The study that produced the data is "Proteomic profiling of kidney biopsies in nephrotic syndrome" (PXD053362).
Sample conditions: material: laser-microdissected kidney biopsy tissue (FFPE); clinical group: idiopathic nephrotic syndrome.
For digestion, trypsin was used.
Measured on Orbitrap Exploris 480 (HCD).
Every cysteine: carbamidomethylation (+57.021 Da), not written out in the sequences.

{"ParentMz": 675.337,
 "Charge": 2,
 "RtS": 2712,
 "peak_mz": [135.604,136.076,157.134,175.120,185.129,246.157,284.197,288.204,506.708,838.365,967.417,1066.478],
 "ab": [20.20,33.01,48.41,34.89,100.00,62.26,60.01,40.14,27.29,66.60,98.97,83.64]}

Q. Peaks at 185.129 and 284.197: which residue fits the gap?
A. Subtraction gives 99.068, which matches the residue mass of valine (V) (99.068).

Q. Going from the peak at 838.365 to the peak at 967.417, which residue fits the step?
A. The peaks are 129.052 apart, matching glutamate (E) with residue mass 129.043.

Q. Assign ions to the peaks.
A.
136.076 Imm-Y
157.134 a2
175.120 y1
185.129 b2
246.157 y2
284.197 b3
838.365 y7
967.417 y8
1066.478 y9

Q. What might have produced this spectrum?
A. ALVVEYANEDAR
Confidence: 99%
Not ruled out: nothing close

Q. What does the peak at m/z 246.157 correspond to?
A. The signal at m/z 246.157 is annotated y2: the last 2 residues (AR), charge 1+.

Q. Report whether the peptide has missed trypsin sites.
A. None were missed.

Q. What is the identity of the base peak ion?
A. At m/z 185.129: b2, corresponding to the first 2 residues (AL), charge 1+.

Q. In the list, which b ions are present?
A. b2 and b3.